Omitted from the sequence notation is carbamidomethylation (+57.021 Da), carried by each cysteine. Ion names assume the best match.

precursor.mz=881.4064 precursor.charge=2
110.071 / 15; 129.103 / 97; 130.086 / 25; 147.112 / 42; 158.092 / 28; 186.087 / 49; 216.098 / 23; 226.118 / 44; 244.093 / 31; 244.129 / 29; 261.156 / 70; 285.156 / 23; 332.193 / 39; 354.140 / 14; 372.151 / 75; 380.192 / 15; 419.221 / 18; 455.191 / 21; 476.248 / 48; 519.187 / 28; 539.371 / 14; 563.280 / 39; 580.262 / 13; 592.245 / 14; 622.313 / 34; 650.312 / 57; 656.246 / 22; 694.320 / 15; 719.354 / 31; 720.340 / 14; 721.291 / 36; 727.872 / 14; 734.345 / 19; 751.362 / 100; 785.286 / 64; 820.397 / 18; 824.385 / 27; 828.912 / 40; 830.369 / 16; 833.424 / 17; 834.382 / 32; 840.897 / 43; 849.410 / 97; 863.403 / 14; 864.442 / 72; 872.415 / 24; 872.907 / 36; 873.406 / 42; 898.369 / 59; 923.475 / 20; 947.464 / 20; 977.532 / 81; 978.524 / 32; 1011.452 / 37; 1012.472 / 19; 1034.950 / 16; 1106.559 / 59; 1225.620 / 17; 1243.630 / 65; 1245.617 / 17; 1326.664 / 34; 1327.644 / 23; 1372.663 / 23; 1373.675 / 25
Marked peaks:
mz,ion
147.11,y1
261.16,y2
332.19,y3
419.22,y4
476.25,y5
563.28,y6
650.31,y7
751.36,y8
864.44,y9
977.53,y10
1106.56,y11
1243.63,y12
622.31,y12^2
824.39,y15^2
244.09,b2
372.15,b3
519.19,b4
656.25,b5
785.29,b6
898.37,b7
1011.45,b8
129.10,y1-H2O
130.09,y1-NH3
244.13,y2-NH3
1225.62,y12-H2O
1326.66,y13-CH4SO
1372.66,y13-H2O
354.14,b3-H2O
455.19,b4-CH4SO
592.25,b5-CH4SO
721.29,b6-CH4SO
947.46,b8-CH4SO
216.10,a2
849.41,precursor-CH4SO^2
872.42,precursor-H2O^2
872.91,precursor-NH3^2
158.09,internal-AN-CO
186.09,internal-AN
380.19,internal-HEL
110.07,immonium H
873.41,precursor-NH3^2+i
1373.68,y13-H2O+i
Candidates, best first:
* NEQM[+15.9949]HELLTSSGSANK	99%
Modifications: oxidation on M4 | Elemental formula: C70H116N22O29S | Monoisotopic mass: 1760.7999 Da | Precursor mass error: -1.0 ppm | Backbone bonds with an ion: 15 of 15 | Organism: Vibrio cholerae | Order not shown by the fragments: none

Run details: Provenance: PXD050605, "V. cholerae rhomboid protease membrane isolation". This one is from Vibrio cholerae O1 biovar El Tor str. N16961. Recorded for this sample: strain: N16961; material: membrane fraction; fraction: gel band 10. The sample was digested using trypsin. MS/MS acquired on Orbitrap Fusion Lumos.